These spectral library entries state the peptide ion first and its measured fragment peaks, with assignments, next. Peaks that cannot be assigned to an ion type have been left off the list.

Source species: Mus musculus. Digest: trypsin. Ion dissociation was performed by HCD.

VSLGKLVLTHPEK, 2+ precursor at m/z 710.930
129.102: 100 [y(1)-H2O+]
373.208: 54 [y(3)+]
147.113: 46 [y(1)+]
110.071: 43 [imm(H)]
936.556: 29 [y(8)+]
823.478: 26 [y(7)+]
187.106: 23 [b(2)+]
130.085: 22 [y(1)-NH3+]
617.872: 20 [y(11)++]
724.388: 19 [y(6)+]
561.339: 15 [y(10)++]
102.055: 13 [imm(E)]
282.180: 11 [b(3)-H2O+]
661.392: 11 [y(12)++]
258.144: 11 [y(2)-H2O+]
598.385: 10 [b(6)+]
169.096: 10 [b(2)-H2O+]
357.211: 10 [b(4)+]
611.308: 9 [y(5)+]
159.112: 9 [a(2)+]
Posterior probability: 0.99